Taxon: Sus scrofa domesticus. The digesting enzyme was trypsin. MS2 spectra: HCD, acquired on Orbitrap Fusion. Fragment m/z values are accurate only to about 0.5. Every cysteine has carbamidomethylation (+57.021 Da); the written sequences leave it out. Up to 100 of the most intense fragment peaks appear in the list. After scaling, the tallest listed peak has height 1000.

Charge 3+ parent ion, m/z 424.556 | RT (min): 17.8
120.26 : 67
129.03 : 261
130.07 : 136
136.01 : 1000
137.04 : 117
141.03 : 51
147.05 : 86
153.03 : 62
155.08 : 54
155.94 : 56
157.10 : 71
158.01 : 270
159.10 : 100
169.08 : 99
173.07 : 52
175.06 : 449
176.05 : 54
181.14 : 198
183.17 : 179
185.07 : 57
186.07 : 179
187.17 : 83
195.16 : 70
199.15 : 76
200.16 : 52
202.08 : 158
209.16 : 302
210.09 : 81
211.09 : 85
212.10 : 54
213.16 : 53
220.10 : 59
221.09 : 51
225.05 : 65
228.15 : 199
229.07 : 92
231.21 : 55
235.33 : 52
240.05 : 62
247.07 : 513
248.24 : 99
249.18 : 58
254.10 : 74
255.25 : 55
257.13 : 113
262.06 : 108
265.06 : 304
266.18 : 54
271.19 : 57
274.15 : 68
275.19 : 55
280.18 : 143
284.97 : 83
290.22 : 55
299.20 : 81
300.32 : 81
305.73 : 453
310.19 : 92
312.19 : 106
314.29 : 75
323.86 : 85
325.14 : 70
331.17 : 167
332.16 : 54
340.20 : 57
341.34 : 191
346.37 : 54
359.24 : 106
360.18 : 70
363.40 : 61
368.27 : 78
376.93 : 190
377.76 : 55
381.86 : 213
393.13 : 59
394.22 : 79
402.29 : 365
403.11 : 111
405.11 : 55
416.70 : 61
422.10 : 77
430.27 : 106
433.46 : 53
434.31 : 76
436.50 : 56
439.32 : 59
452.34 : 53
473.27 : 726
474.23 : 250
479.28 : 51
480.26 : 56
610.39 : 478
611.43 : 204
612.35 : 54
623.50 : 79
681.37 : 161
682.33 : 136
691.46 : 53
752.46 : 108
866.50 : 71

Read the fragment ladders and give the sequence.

The neutral mass is 1270.646 Da for the 3+ precursor at m/z 424.556.

y series, read from the C-terminus, starting from water plus a proton (19.018):
y1 175.06: +156.04 = R
y2 274.15: +99.09 = V
y3 331.17: +57.02 = G
y4 402.29: +71.12 = A
y5 473.27: +70.98 = A
y6 610.39: +137.12 = H
y7 681.37: +70.98 = A
y8 752.46: +71.09 = A
y9 866.50: +114.04 = N
Between the last y ion and the whole peptide (MH+): 405.15 = residues not identified by this step

These steps get as far as (405.15 Da)NAAHAAGVR, leaving the gaps open.

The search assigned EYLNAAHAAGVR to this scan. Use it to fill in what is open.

- EYL: calculated 405.190, observed 405.15
The whole peptide comes to 1270.642 Da, against 1270.646 measured.

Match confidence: confident
Assignments: 136.01 = Y immonium, 175.06 = y1, 257.13 = y2-NH3, 265.06 = a2, 274.15 = y2, 305.73 = y6^2, 331.17 = y3, 341.34 = y7^2, 376.93 = y8^2, 381.86 = y11^3, 402.29 = y4, 403.11 = y4+i, 473.27 = y5, 474.23 = y5+i, 610.39 = y6, 611.43 = y6+i, 681.37 = y7, 752.46 = y8, 866.50 = y9